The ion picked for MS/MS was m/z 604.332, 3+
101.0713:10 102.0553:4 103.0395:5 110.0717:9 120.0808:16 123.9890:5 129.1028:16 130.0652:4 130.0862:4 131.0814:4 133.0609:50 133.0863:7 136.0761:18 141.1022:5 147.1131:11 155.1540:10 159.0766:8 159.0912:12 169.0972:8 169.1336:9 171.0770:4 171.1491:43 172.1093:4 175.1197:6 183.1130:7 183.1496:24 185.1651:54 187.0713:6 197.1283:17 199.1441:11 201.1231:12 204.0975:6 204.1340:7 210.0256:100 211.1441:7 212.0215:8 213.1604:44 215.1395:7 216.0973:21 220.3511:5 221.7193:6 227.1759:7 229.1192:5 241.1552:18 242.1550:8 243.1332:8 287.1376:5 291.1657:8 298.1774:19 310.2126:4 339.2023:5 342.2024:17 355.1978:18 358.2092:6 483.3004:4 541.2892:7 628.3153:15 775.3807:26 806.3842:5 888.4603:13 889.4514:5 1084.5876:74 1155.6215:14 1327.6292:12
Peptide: VLEVSQAPVIFSHSAAR, probability 0.99
Modified residues: none
Calculated monoisotopic mass: 1809.9737 Da
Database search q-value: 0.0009
Protein's organism: Homo sapiens
Neutral mass: 1809.974 Da
Residues the ladder does not order: V1-L2, V4-Q6, P8-V9, H13-A16
Peak labels:
101.0713 10 Q immonium
102.0553 4 E immonium
103.0395 5 ?
110.0717 9 H immonium
120.0808 16 F immonium
123.9890 5 ?
129.1028 16 ?
130.0652 4 ?
130.0862 4 ?
131.0814 4 ?
133.0609 50 ?
133.0863 7 ?
136.0761 18 ?
141.1022 5 ?
147.1131 11 ?
155.1540 10 ?
159.0766 8 ?
159.0912 12 ?
169.0972 8 ?
169.1336 9 ?
171.0770 4 ?
171.1491 43 ?
172.1093 4 ?
175.1197 6 y1
183.1130 7 ?
183.1496 24 ?
185.1651 54 a2
187.0713 6 ?
197.1283 17 ?
199.1441 11 ?
201.1231 12 ?
204.0975 6 ?
204.1340 7 ?
210.0256 100 ?
211.1441 7 ?
212.0215 8 ?
213.1604 44 b2
215.1395 7 ?
216.0973 21 ?
220.3511 5 ?
221.7193 6 ?
227.1759 7 ?
229.1192 5 ?
241.1552 18 ?
242.1550 8 ?
243.1332 8 ?
287.1376 5 ?
291.1657 8 ?
298.1774 19 ?
310.2126 4 int(PVI)
339.2023 5 ?
342.2024 17 b3
355.1978 18 ?
358.2092 6 ?
483.3004 4 ?
541.2892 7 y5
628.3153 15 y6
775.3807 26 y7
806.3842 5 ?
888.4603 13 y8
889.4514 5 ?
1084.5876 74 y10
1155.6215 14 y11
1327.6292 12 ?

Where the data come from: Proteins were proteolysed with trypsin. Tandem mass spectra were obtained on Orbitrap Fusion. Where isotope peaks gave a fragment's charge, it was converted to its singly charged m/z.